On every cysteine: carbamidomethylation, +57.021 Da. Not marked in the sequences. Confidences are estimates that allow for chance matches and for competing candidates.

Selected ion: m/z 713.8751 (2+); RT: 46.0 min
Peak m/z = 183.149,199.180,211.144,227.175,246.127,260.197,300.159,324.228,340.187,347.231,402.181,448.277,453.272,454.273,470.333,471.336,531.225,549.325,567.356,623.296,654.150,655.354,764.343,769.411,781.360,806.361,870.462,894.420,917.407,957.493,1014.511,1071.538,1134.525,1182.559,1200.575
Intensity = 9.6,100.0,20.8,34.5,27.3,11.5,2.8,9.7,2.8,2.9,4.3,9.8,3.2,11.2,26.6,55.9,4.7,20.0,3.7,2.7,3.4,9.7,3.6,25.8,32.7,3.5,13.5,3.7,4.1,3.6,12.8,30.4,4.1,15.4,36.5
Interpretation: LIEGGSTGYTTVTK
Certainty: 99%
Elemental formula: C62H103N15O23; Monoisotopic mass: 1425.7351 Da; Neutral mass: 1425.736 Da; Stretches of unproven order: G8-Y9, V12-K14
Identified fragments: 347.231 (y3), 448.277 (y4), 549.325 (y5), 769.411 (y7), 870.462 (y8), 957.493 (y9), 1014.511 (y10), 1071.538 (y11), 1200.575 (y12), 227.175 (b2), 1182.559 (y12-H2O), 199.180 (a2), 300.159 (internal-IEG)

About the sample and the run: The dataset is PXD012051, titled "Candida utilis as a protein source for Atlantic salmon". Sample species: Salmo salar. Recorded for this sample: material: blood plasma. Enzyme: trypsin. What were the spectra measured on? Q Exactive.